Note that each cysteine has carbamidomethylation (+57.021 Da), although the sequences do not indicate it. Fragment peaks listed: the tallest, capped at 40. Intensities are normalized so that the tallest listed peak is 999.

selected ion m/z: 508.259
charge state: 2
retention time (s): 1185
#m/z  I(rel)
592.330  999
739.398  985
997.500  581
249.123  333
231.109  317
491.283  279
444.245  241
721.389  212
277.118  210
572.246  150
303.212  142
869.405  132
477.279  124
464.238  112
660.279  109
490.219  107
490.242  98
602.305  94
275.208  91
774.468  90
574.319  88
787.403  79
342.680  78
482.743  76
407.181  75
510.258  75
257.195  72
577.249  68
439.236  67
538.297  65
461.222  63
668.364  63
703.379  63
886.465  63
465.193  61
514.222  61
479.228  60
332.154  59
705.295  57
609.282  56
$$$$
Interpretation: EFFTTDKK 99%
Modified residues: none | Formula: C47H70N10O15 | Calculated monoisotopic mass: 1014.5022 Da | Intensity explained: 51% | Bond coverage: 6 of 7 | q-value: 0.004 | Protein match: MORN repeat protein (Fjoh_0610, A5FMC4) | Residues: 38-45 | Observed mass: 1014.503 Da | Order taken from the database: T5-D6
Annotated peaks: 592.33 -> y5, 739.40 -> y6, 249.12 -> a2, 491.28 -> y4, 721.39 -> y6-H2O, 277.12 -> b2, 869.41 -> b7, 275.21 -> y2, 574.32 -> y5-H2O, 257.20 -> y2-H2O, 886.47 -> y7

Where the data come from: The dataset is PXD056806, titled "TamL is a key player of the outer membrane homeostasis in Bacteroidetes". The biological source of the sample is Flavobacterium johnsoniae. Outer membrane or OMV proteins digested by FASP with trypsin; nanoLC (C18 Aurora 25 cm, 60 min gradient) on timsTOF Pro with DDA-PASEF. Sample conditions: medium: CYE medium. The proteins had been digested by trypsin. MS/MS acquired on timsTOF Pro.